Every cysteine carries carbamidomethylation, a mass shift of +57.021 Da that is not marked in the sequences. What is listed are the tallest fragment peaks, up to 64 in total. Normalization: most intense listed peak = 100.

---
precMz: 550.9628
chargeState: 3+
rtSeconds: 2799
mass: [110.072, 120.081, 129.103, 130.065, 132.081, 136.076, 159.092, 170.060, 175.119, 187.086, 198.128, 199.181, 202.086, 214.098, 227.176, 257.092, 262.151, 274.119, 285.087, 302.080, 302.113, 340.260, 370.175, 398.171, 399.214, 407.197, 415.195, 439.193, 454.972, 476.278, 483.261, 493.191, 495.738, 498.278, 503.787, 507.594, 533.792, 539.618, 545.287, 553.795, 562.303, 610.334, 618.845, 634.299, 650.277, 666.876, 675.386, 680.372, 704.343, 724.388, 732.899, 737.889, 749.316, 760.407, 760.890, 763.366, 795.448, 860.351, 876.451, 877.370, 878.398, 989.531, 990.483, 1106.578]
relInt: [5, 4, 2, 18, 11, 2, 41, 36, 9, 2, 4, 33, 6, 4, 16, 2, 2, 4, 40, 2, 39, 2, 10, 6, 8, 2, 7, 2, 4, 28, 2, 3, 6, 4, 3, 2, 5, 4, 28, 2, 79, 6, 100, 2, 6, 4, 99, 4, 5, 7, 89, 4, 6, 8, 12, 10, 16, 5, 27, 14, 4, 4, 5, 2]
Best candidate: WDILGDRPSLVHSR - confident, 99%
Modifications: none; Monoisotopic mass: 1649.8638 Da; Error: +1.7 ppm; Precursor neutral mass: 1649.867 Da
Identified fragments:
110.07: imm(H)
159.09: imm(W)
175.12: y1
199.18: internal IL-CO
227.18: internal IL
262.15: y2
274.12: a2
302.11: b2
399.21: y3
415.20: b3
476.28: y8 2+
498.28: y4
533.79: y9 2+
545.29: p-NH3 3+
553.80: y10-NH3 2+
562.30: y10 2+
610.33: y11-NH3 2+
618.85: y11 2+
666.88: y12-NH3 2+
675.39: y12 2+
724.39: y13-NH3 2+
732.90: y13 2+
795.45: y7
1106.58: y10-NH3

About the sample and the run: The analysed material came from Homo sapiens. Tandem mass spectra were obtained by HCD.